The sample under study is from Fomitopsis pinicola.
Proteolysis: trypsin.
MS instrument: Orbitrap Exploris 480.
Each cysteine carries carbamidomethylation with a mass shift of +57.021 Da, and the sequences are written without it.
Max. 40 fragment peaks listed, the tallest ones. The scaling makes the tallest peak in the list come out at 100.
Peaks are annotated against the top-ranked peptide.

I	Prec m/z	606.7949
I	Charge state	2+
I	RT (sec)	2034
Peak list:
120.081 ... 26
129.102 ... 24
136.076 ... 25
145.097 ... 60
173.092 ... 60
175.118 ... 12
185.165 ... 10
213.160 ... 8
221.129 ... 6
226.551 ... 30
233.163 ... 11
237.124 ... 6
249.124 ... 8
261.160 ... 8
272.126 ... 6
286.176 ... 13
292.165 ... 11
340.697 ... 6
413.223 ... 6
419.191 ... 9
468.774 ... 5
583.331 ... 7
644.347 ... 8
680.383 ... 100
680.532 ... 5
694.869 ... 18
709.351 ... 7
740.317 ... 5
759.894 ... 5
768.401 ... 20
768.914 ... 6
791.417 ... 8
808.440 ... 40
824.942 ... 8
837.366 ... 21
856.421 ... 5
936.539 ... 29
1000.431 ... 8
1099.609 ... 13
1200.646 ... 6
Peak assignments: imm(Y) (136.08), y1 (175.12), a2 (185.17), b2 (213.16), y6++ (419.19), y5 (740.32), y6 (837.37), y7 (1000.43)
Candidates, best first: {"VLYPYQNCR": 0.90}
Modifications: only the fixed ones; Monoisotopic mass: 1211.5757 Da; Mass error: -0.4 ppm; Explained intensity: 15%; Bonds covered: 4 of 8; Observed mass: 1211.575 Da
Another precursor seems to contribute: TALFTSTYKQPGLHTR (3+), giving b2 (173.09), b3 (286.18), y3 (413.22), y5 (583.33), y6 (680.38), y7 (808.44), y8 (936.54), y9 (1099.61), y10 (1200.65)